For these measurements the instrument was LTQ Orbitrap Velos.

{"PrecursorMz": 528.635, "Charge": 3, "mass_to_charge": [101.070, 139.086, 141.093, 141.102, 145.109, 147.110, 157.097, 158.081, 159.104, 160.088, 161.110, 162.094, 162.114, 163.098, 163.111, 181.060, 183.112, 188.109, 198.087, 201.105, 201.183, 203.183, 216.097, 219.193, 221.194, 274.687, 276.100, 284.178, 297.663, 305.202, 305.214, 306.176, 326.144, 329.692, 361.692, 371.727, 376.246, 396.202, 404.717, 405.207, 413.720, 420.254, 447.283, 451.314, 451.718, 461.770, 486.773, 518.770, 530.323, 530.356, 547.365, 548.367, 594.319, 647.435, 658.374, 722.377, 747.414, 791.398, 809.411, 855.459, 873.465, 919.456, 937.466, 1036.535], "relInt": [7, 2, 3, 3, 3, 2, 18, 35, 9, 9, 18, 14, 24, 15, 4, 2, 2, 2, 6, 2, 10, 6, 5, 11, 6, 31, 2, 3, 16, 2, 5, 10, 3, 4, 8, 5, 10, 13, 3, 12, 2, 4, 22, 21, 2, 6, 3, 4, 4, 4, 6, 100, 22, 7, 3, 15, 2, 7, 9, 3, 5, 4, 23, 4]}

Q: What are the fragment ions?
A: 101.070: imm. Q; 198.087: internal-QS-H2O; 216.097: internal-QS; 274.687: y2^2+; 276.100: internal-M(ox)Q; 305.214: cleaved tag; 376.246: b1; 447.283: b2; 451.314: y1; 530.323: b3-CH4SO; 530.356: y2-H2O; 548.367: y2; 594.319: b3; 647.435: y3; 658.374: b4-CH4SO; 722.377: b4; 791.398: b5-H2O; 809.411: b5; 873.465: b6-CH4SO; 919.456: b6-H2O; 937.466: b6; 1036.535: b7

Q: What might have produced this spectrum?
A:
1. (itraq8)-AAM(ox)QSQVPK(itraq8) (prob. 99%)